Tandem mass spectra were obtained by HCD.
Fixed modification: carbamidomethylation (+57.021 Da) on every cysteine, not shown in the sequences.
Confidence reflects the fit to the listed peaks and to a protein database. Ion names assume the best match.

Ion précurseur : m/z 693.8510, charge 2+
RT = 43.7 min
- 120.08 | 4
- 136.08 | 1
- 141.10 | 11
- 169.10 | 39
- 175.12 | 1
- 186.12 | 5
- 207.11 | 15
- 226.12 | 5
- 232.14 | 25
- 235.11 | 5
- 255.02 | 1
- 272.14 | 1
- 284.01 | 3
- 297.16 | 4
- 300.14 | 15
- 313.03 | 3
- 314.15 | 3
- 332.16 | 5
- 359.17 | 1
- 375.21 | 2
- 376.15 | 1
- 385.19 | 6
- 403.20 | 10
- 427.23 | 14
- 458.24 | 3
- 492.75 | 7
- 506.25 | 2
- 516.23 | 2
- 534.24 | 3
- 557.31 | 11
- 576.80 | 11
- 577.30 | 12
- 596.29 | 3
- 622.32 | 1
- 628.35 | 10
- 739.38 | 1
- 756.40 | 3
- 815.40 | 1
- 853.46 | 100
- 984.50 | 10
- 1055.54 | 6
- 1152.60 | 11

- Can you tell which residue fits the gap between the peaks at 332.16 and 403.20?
  The step is 71.04; alanine (A) has residue mass 71.04 and matches it.

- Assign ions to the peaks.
  175.12 -> y1, 232.14 -> y2, 557.31 -> y5, 628.35 -> y6, 756.40 -> y7, 853.46 -> y8, 427.23 -> y8++, 984.50 -> y9, 492.75 -> y9++, 1055.54 -> y10, 1152.60 -> y11, 576.80 -> y11++, 235.11 -> b2, 332.16 -> b3, 403.20 -> b4, 534.24 -> b5, 739.38 -> y7-NH3, 314.15 -> b3-H2O, 385.19 -> b4-H2O, 516.23 -> b5-H2O, 207.11 -> a2, 375.21 -> a4, 506.25 -> a5, 141.10 -> int. PA-CO, 169.10 -> int. PA, 226.12 -> int. PQ, 297.16 -> int. PQA, 300.14 -> int. PAM, 596.29 -> int. PAMPQA, 622.32 -> int. PQAPID, 120.08 -> immonium F, 577.30 -> y11++ isotope

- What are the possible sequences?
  {"SFPAMPQAPIDGR": "secure"}